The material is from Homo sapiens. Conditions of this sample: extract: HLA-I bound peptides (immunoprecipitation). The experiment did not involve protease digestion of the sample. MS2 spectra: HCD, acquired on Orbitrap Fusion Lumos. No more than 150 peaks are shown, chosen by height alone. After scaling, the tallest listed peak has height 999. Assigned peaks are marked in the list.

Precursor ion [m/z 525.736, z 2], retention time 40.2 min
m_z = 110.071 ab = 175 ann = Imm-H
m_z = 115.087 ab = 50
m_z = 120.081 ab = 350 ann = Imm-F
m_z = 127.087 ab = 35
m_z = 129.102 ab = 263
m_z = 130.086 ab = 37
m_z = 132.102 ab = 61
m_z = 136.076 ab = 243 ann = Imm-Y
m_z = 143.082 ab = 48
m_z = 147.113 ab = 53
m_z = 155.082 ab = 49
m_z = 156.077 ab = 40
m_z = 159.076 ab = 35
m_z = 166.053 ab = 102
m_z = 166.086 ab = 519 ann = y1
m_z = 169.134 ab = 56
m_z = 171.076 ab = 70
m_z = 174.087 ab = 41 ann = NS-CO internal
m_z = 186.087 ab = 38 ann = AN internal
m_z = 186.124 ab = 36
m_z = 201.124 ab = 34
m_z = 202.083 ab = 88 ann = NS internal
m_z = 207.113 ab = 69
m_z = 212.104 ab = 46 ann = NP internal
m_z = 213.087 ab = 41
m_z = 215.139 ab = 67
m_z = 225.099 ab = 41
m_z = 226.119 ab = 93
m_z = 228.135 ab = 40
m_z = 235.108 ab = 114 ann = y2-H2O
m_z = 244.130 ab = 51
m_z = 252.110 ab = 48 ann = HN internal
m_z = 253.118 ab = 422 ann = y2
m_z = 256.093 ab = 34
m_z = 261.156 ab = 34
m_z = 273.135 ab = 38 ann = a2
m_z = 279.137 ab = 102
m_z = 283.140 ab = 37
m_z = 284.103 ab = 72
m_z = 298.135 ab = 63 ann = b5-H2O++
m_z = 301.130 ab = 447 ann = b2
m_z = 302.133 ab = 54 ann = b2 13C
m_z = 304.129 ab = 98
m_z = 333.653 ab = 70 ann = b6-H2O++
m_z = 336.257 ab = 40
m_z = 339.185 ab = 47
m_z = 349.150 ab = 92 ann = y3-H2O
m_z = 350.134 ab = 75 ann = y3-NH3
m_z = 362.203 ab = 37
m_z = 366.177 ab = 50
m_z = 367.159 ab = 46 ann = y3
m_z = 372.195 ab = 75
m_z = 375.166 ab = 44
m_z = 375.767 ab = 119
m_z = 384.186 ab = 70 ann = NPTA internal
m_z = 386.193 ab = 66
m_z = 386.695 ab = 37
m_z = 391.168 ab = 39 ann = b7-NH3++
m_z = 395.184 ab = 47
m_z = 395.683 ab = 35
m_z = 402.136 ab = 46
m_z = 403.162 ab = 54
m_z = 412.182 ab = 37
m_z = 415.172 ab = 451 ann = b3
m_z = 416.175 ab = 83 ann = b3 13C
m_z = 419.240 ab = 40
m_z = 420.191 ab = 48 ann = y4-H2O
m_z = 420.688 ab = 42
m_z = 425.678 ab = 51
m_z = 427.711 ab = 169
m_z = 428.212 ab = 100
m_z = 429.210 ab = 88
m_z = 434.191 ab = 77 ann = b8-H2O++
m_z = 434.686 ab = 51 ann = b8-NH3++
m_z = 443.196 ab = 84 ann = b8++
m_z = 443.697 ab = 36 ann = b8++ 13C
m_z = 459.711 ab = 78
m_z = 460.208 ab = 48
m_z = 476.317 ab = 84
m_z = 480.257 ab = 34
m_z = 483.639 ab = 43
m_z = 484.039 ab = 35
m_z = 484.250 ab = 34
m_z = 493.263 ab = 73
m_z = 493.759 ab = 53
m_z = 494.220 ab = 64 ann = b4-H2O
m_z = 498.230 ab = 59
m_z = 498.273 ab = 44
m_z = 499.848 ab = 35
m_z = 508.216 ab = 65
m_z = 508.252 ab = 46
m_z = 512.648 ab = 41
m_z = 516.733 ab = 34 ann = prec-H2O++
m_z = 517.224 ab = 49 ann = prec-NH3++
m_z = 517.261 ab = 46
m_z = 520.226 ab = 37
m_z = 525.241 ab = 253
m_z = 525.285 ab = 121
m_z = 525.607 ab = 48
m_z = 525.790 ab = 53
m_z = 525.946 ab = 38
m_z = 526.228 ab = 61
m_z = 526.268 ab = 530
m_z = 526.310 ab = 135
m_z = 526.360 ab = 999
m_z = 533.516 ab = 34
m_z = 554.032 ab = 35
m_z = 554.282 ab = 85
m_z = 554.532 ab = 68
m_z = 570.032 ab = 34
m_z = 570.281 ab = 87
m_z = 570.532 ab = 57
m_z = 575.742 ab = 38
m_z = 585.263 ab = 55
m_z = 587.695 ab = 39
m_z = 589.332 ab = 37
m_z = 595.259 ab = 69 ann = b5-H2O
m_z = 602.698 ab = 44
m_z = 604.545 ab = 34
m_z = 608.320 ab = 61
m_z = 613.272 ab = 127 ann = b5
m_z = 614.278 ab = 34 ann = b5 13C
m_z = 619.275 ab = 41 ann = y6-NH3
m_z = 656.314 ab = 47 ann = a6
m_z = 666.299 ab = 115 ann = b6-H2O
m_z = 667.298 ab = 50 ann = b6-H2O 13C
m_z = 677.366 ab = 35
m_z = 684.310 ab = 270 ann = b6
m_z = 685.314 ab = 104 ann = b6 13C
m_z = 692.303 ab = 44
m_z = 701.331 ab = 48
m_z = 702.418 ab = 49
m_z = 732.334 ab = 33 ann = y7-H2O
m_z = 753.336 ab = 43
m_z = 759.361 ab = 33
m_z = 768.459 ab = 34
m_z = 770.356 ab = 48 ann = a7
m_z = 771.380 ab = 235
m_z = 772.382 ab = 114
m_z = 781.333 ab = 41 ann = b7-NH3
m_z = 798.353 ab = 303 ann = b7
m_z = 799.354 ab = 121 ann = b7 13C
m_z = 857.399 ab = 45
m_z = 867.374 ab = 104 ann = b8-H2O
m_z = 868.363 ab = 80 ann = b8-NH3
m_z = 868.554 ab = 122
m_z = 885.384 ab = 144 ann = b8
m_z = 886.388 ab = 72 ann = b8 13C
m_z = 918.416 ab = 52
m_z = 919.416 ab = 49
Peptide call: YHNPTANSF
Match confidence: 0.99
Not ruled out: n/a
Modified residues: none
Molecular formula: C47H63N13O15
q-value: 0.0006
Source protein: Vasodilator-stimulated phosphoprotein (VASP, P50552)
Position in protein: 39-47
Organism: Homo sapiens
Residues whose order the peaks leave open: Y1-H2, P4-T5